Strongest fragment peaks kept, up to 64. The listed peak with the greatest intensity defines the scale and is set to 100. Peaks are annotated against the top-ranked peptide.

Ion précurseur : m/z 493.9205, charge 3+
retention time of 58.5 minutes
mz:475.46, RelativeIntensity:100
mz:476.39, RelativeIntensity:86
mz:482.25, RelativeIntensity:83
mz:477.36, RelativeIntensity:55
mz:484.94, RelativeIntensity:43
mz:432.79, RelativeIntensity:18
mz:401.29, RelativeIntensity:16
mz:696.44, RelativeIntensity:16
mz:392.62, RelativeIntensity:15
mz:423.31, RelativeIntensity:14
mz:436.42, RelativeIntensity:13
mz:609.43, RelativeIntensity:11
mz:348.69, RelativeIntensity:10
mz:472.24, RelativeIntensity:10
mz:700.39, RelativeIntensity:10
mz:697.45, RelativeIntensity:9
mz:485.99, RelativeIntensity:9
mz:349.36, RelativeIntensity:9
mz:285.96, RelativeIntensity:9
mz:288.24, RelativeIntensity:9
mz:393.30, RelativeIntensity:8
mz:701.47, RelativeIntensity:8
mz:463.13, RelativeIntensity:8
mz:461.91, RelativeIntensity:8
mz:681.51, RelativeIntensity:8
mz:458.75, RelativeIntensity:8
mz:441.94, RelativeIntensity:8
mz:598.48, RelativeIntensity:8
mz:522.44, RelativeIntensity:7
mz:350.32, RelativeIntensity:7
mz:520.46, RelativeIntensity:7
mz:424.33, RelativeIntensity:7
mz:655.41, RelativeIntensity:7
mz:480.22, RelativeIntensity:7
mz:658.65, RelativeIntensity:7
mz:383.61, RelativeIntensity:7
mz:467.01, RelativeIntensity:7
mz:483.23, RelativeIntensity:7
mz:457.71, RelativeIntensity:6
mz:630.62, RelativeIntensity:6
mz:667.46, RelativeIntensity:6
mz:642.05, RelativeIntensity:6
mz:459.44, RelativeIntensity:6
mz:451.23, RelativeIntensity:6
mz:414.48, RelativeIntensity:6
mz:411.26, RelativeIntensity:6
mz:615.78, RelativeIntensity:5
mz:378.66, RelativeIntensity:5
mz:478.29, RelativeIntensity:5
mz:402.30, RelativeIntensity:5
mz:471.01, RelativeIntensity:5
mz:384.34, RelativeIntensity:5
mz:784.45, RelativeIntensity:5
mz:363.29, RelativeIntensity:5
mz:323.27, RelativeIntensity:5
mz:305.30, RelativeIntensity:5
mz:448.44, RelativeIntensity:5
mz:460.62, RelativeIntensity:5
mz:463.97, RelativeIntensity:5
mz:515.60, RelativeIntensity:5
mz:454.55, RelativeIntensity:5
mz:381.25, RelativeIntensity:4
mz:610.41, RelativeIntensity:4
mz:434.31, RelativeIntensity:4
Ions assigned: 348.69 (y6++); 392.62 (b7++); 423.31 (y3+); 432.79 (y8-H2O++); 436.42 (b8++); 522.44 (y4+); 598.48 (b5+); 609.43 (y5+); 610.41 (y5+ M+1); 655.41 (b6+); 696.44 (y6+); 697.45 (y6+ M+1); 784.45 (b7+)
Candidate: VHITFGESSVFEK 99%
Formula: C68H102N16O21
Theoretical neutral mass: 1478.7405 Da
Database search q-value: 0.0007
Protein: Flagellar M-ring protein (fliF, A0A9P3U153)
Species: Clostridioides difficile
Observed mass: 1478.740 Da
Residues the ladder does not order: V1-F5, F11-K13

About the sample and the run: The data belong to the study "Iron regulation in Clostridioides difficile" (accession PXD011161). The sample was prepared from Clostridioides difficile 050-P50-2011. Sample conditions: material: cells (cytoplasmic proteome); genotype: wild type; treatment: high iron; dose: 15 µM iron; time: exponential growth phase; medium: Clostridium difficile minimal medium (CDMM). Proteolysis: trypsin. Which instrument and fragmentation? LTQ Orbitrap Elite and CID. MS2 resolution: low (0.5 m/z tolerance).